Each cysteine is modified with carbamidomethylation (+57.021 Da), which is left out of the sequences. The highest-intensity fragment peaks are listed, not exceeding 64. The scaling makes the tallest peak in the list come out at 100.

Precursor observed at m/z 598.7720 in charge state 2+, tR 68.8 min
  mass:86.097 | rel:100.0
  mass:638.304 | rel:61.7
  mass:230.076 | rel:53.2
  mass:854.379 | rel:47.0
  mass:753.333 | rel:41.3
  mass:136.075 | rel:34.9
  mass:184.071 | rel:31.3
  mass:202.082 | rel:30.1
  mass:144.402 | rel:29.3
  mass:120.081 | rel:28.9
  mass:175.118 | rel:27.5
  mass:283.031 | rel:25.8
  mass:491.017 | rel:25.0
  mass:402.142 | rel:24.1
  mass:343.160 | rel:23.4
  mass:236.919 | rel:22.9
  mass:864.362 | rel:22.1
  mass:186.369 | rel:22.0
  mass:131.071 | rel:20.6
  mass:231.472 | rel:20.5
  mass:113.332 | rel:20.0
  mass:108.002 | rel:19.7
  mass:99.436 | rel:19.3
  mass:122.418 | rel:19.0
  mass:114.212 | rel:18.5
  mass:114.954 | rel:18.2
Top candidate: NDLTDGFVCR (0.99)
Molecular formula: C49H77N15O18S; Calculated monoisotopic mass: 1195.5292 Da; Cleavages seen: 5 of 9; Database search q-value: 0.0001; Precursor neutral mass: 1195.529 Da; Order taken from the database: N1-D2, G6-C9
Identified fragments: 86.097 -> Imm-L/I, 120.081 -> Imm-F, 175.118 -> y1, 202.082 -> a2, 230.076 -> b2, 343.160 -> b3, 638.304 -> y5, 753.333 -> y6, 854.379 -> y7

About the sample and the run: The biological source of the sample is Sparus aurata. Sample details: material: liver; trial: net handling; time: 45 days. The protein sample was treated with trypsin for digestion. Spectra from Q Exactive.